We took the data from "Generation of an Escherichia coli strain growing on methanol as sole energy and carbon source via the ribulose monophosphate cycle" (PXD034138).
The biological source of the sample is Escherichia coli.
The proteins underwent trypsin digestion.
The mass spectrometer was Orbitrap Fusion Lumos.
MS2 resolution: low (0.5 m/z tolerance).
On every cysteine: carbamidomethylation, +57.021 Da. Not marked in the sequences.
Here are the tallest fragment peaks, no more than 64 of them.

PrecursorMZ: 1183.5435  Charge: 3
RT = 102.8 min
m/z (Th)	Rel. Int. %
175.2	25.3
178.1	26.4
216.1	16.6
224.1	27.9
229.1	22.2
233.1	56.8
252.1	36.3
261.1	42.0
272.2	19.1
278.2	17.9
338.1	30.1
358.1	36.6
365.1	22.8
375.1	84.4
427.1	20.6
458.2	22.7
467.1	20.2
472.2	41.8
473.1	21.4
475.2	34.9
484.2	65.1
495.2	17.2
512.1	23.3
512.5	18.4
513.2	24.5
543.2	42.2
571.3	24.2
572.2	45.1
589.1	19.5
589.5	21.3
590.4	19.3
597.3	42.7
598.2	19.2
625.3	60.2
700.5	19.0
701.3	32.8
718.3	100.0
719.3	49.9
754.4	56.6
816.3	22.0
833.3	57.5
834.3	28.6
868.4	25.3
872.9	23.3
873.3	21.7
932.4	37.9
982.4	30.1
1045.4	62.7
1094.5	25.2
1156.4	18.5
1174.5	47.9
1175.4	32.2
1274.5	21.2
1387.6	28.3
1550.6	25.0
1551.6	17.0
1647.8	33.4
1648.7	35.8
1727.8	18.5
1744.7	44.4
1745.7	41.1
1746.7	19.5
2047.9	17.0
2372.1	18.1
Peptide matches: {"LFNHLENNQSQSN(deam)GGYPPYNVELVDENHYR": "likely, 70%", "LFNHLENNQ(deam)SQSNGGYPPYNVELVDENHYR": "long shot, 10%"}
Explained peaks for the leading candidate:
175.2	y1
233.1	a2
261.1	b2
338.1	y2
358.1	b3-NH3
375.1	b3
458.2	y3-NH3
467.1	y7(2+)
475.2	y3
484.2	a4
495.2	b4-NH3
512.1	b4
571.3	y4-H2O
572.2	y4-NH3
589.1	y4
597.3	a5
625.3	b5
718.3	y5
719.3	y5 M+1
754.4	b6
816.3	y6-NH3
833.3	y6
834.3	y6 M+1
868.4	b7
872.9	y14(2+)
932.4	y7
982.4	b8
1045.4	y8
1156.4	y9-H2O
1174.5	y9
1175.4	y9 M+1
1387.6	y11
1550.6	y12
1551.6	y12 M+1
1647.8	y13
1648.7	y13 M+1
1727.8	y14-NH3
1744.7	y14
1745.7	y14 M+1